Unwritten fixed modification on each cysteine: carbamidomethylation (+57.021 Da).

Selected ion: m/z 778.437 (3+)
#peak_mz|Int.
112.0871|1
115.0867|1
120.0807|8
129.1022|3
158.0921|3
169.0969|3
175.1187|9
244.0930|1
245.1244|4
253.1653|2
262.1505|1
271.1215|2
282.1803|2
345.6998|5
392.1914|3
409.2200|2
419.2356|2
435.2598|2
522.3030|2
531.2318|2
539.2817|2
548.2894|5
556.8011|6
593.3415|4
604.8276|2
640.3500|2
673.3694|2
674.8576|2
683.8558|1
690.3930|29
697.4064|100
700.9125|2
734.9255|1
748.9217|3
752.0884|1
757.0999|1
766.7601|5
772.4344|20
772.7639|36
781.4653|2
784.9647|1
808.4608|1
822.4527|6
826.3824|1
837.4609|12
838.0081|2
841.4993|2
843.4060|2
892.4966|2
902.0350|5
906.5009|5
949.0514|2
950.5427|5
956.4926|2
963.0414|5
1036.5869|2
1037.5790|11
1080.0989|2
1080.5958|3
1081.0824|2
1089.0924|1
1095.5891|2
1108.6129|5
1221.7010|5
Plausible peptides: {"QDMRQLALRLASLFPALFSR": "secure, 99%"}
Molecular formula: C105H173N31O27S; Share of listed intensity explained: 89%; Bonds covered: 17 of 19; Protein's organism: Homo sapiens; Residues whose order the peaks leave open: Q1-D2, M3-R4
Ion assignments: 175.1187 -> y1, 262.1505 -> y2, 409.2200 -> y3, 522.3030 -> y4, 593.3415 -> y5, 690.3930 -> y6, 345.6998 -> y6++, 837.4609 -> y7, 419.2356 -> y7++, 950.5427 -> y8, 1037.5790 -> y9, 1108.6129 -> y10, 1221.7010 -> y11, 781.4653 -> y14++, 838.0081 -> y15++, 902.0350 -> y16++, 697.4064 -> y18+++, 244.0930 -> b2, 531.2318 -> b4, 843.4060 -> b7, 956.4926 -> b8, 556.8011 -> b9++, 748.9217 -> b13++, 822.4527 -> b14++, 906.5009 -> b16++, 963.0414 -> b17++, 1036.5869 -> b18++, 1080.0989 -> b19++, 158.0921 -> y1-NH3, 245.1244 -> y2-NH3, 392.1914 -> y3-NH3, 673.3694 -> y6-NH3, 826.3824 -> b7-NH3, 548.2894 -> b9-NH3++, 604.8276 -> b10-NH3++, 640.3500 -> b11-NH3++, 772.4344 -> parent-H2O+++, 772.7639 -> parent-NH3+++, 169.0969 -> internal PA, 282.1803 -> internal PAL, 112.0871 -> Imm-R-NH3, 120.0807 -> Imm-F, 1080.5958 -> b19++ isotope

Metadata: The origin of the sample is Homo sapiens. The proteins had been digested by trypsin. The spectra were recorded with HCD fragmentation.